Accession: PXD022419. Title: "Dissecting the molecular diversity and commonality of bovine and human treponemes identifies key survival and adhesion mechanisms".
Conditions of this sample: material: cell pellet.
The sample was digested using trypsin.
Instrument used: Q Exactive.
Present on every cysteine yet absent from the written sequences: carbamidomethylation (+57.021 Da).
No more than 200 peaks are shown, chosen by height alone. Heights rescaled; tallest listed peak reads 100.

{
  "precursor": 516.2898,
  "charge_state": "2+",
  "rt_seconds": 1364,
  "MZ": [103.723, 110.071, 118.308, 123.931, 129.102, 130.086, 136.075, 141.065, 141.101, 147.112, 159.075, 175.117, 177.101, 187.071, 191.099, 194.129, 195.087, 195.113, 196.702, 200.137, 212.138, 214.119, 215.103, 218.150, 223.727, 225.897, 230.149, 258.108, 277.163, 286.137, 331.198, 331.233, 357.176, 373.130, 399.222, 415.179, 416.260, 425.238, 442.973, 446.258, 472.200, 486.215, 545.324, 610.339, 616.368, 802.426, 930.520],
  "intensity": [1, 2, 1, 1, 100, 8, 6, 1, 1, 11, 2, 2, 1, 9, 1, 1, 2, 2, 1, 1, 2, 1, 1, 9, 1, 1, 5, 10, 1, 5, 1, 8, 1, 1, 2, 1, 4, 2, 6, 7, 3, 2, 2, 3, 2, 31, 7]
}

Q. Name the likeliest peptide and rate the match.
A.
1) TKGEAVDLAK (very strong)

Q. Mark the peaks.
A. y1 at 147.112, y2 at 218.150, y3 at 331.233, y4 at 446.258, y5 at 545.324, y6 at 616.368, y8 at 802.426, y9 at 930.520, b2 at 230.149, y1-H2O at 129.102, y1-NH3 at 130.086, y2-H2O at 200.137, b2-H2O at 212.138, int. GEA at 258.108, int. AVD at 286.137, int. GEAV at 357.176, int. AVDL at 399.222, int. EAVD at 415.179

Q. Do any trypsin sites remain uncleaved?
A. The sequence shows 1: after K2.

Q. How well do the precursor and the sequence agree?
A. With a calculated m/z of 516.2902, the error comes to -0.8 ppm.

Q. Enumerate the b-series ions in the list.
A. b2.

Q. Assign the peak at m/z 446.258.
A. m/z 446.258 is labelled y4, which refers to the last 4 residues (DLAK), charge 1+.